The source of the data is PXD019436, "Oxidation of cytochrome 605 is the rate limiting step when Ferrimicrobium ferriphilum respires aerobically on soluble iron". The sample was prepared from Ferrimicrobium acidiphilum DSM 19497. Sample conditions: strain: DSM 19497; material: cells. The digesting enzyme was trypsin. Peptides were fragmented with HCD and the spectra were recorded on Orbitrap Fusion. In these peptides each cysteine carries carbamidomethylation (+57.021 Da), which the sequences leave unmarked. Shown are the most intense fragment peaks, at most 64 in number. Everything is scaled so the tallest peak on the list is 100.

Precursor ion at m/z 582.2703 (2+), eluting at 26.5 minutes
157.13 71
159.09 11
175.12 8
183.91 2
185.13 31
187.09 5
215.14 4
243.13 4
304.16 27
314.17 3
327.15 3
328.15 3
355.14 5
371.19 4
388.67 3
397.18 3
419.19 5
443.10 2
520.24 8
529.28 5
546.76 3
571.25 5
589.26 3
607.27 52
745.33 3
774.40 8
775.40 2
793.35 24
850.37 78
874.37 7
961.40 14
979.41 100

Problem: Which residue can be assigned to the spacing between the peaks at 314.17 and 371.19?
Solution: It works out to 57.02, which fits glycine (G) (residue mass 57.02).

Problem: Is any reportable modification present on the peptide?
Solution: Modifications to report: none.

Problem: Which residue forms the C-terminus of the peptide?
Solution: Arginine, symbol R.

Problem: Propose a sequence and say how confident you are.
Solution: AIEGWSTDER
Conf.: 99%
Not ruled out: none close

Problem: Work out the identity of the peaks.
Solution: 157.13 = a2; 159.09 = imm(W); 175.12 = y1; 185.13 = b2; 215.14 = int(IE-CO); 243.13 = int(IE); 304.16 = y2; 314.17 = b3; 371.19 = b4; 388.67 = y6-NH3++; 397.18 = y6++; 419.19 = y3; 520.24 = y4; 589.26 = y5-H2O; 607.27 = y5; 793.35 = y6; 850.37 = y7; 961.40 = y8-H2O; 979.41 = y8

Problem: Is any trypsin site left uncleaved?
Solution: Missed cleavages: none.

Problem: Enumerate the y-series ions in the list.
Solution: y1, y2, y3, y4, y5, y6, y7 and y8.

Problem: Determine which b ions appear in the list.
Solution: b2, b3 and b4.